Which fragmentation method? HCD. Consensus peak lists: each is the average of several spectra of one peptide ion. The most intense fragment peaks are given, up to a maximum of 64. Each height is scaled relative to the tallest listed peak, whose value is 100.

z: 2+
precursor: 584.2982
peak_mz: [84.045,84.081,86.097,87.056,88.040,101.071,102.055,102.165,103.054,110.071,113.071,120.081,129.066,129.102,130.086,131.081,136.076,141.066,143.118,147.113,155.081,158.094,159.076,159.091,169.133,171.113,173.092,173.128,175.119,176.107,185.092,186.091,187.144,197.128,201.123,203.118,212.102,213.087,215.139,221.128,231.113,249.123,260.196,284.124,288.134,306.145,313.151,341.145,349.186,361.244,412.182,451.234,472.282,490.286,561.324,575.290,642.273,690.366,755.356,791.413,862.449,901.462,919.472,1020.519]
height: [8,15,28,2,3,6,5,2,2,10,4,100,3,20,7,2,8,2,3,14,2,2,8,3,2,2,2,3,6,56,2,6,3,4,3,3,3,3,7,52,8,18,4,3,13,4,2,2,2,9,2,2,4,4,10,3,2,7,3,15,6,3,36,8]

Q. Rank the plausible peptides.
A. FTGATEAETLK
Certainty: 99%

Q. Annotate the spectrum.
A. 84.045 E-H2O immonium, 84.081 K-NH3 immonium, 86.097 L/I immonium, 101.071 internal-GA-CO, 102.055 E immonium, 120.081 F immonium, 129.066 internal-GA, 129.102 y1-H2O, 130.086 y1-NH3, 131.081 internal-TG-CO, 141.066 internal-TG-H2O, 147.113 y1, 155.081 internal-AT-H2O, 159.076 internal-TG, 173.092 internal-AT, 187.144 internal-TL-CO, 197.128 internal-TL-H2O, 215.139 internal-TL, 221.128 a2, 231.113 b2-H2O, 249.123 b2, 260.196 y2, 288.134 b3-H2O, 306.145 b3, 361.244 y3, 451.234 y9-H2O^2, 472.282 y4-H2O, 490.286 y4, 561.324 y5, 575.290 parent-H2O^2, 690.366 y6, 791.413 y7, 862.449 y8, 901.462 y9-H2O, 919.472 y9, 1020.519 y10

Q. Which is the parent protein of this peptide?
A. Low-affinity gluconate transporter (gntU, P0AC96), residues 411 to 421.

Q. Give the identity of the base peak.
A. The ion at m/z 120.081 is F immonium, corresponding to the immonium ion of phenylalanine.

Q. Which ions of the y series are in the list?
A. y1, y2, y3, y4, y5, y6, y7, y8, y9 and y10.

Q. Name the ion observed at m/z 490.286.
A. That's y4 at m/z 490.286, in other words the last 4 residues (ETLK), charge 1+.